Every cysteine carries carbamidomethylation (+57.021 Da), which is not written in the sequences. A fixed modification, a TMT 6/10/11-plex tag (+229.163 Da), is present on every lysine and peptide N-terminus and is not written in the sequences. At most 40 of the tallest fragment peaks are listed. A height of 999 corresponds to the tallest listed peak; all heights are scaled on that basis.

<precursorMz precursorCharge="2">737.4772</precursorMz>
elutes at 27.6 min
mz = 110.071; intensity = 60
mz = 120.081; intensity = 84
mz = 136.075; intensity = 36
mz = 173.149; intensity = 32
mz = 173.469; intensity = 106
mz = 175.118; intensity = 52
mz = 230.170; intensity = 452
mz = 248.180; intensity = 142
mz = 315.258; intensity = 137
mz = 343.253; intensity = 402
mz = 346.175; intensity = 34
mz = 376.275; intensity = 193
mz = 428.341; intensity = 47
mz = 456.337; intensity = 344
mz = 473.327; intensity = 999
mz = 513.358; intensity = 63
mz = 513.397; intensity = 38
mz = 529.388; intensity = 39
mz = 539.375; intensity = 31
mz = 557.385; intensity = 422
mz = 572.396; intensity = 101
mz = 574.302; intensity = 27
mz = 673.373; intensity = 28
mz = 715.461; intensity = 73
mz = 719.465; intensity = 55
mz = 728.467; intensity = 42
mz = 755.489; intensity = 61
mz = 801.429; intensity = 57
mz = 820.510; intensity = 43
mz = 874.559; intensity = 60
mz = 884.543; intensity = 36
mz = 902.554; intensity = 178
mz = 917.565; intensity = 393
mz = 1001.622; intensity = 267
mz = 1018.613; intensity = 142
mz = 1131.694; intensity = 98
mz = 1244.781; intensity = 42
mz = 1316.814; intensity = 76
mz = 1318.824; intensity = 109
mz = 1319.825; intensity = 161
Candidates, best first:
* LITPTFVPK	secure, 99%
Modified residues: only the fixed ones; Chemical formula: C66[13C]8H122N12[15N]2O16; Precursor mass error: +1.8 ppm; Intensity explained: 81%; Backbone bonds with an ion: 8 of 8; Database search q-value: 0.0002; Taxon: Chaetomium thermophilum
Peak annotations:
376.275  y1 +K
473.327  y2 +P
572.396  y3 +V
719.465  y4 +F
820.510  y5 +T
917.565  y6 +P
1018.613  y7 +T
1131.694  y8 +I
343.253  b1 +L
456.337  b2 +I
557.385  b3 +T
755.489  b5 +PT
902.554  b6 +F
1001.622  b7 +V
539.375  b3-H2O
884.543  b6-H2O
315.258  a1
428.341  a2
529.388  a3
874.559  a6
728.467  precursor-H2O^2
346.175  internal PTF
120.081  immonium F
230.170  whole tag

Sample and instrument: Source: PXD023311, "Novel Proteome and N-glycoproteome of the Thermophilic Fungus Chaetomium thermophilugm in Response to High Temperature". Taxonomy: Thermochaetoides thermophila. Recorded for this sample: strain: CGMCC 3.17990; material: mycelium; medium: CCM medium; time: 3 days growth; temperature: 30, 50 and 55 °C mixed in one TMT set; fraction: 15. Protease: trypsin. The measurements used Q Exactive Plus as the mass spectrometer and HCD for fragmentation.